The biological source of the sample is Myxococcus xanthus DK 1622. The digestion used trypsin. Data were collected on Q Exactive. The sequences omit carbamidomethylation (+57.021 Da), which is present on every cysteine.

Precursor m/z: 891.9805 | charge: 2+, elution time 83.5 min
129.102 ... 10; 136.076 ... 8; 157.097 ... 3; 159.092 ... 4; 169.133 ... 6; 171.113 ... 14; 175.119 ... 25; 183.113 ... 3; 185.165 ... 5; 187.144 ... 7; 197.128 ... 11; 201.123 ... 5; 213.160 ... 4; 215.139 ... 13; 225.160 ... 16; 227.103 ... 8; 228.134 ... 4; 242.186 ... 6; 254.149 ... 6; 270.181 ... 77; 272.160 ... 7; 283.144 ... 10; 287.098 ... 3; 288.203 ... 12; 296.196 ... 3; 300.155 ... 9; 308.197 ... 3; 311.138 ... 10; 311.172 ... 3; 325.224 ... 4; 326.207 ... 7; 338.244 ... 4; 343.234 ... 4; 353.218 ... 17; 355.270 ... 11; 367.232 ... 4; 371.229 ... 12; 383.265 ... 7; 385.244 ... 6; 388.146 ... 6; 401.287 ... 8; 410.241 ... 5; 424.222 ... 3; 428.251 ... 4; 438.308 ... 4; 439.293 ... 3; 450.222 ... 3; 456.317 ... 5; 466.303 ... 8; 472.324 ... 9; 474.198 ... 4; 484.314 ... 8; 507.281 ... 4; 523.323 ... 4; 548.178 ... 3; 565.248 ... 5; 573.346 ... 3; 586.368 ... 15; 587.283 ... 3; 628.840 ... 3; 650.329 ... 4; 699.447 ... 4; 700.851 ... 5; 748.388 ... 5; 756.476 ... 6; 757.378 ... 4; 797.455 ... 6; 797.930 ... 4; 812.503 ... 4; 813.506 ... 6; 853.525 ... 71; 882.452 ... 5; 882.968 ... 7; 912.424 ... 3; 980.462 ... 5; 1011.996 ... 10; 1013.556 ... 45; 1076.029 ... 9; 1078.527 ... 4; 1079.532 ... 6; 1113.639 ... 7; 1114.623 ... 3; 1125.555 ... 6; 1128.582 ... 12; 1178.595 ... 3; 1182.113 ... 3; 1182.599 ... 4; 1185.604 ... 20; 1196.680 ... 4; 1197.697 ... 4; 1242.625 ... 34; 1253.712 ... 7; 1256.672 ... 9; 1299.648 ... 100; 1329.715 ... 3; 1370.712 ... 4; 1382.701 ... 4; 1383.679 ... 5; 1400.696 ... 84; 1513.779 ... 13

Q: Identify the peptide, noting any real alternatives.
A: LGVLTGGGDCPGLNALIR 99%

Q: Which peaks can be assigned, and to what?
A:
| m/z | ion |
|---|---|
| 129.10 | internal GV-CO |
| 157.10 | internal GV |
| 171.11 | b2+ |
| 175.12 | y1+ |
| 185.17 | internal VL-CO |
| 187.14 | internal LT-CO |
| 197.13 | internal LT-H2O |
| 213.16 | internal VL |
| 215.14 | internal LT |
| 228.13 | internal LN |
| 242.19 | a3+ |
| 254.15 | internal LTG-H2O |
| 270.18 | b3+ |
| 272.16 | internal LTG |
| 287.10 | internal GGGD |
| 288.20 | y2+ |
| 355.27 | a4+ |
| 371.23 | internal GVLT |
| 383.27 | b4+ |
| 401.29 | y3+ |
| 456.32 | a5+ |
| 466.30 | b5-H2O+ |
| 472.32 | y4+ |
| 484.31 | b5+ |
| 507.28 | y9++ |
| 523.32 | b6-H2O+ |
| 586.37 | y5+ |
| 650.33 | y13++ |
| 699.45 | y6+ |
| 700.85 | y14++ |
| 748.39 | y15-H2O++ |
| 756.48 | y7+ |
| 797.93 | y16-H2O++ |
| 853.53 | y8+ |
| 882.97 | precursor-H2O++ |
| 912.42 | b10-H2O+ |
| 1013.56 | y9+ |
| 1128.58 | y10+ |
| 1185.60 | y11+ |
| 1242.63 | y12+ |
| 1299.65 | y13+ |
| 1383.68 | y14-NH3+ |
| 1400.70 | y14+ |
| 1513.78 | y15+ |

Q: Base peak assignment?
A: The peak at m/z 1299.648 is y13+: the last 13 residues (GGGDCPGLNALIR), charge 1+.

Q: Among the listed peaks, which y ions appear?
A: y1, y2, y3, y4, y5, y6, y7, y8, y9, y10, y11, y12, y13, y14 and y15.

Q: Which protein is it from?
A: ATP-dependent 6-phosphofructokinase (pfkA, Q1D577), residues 3 to 20.

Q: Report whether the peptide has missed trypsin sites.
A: Zero.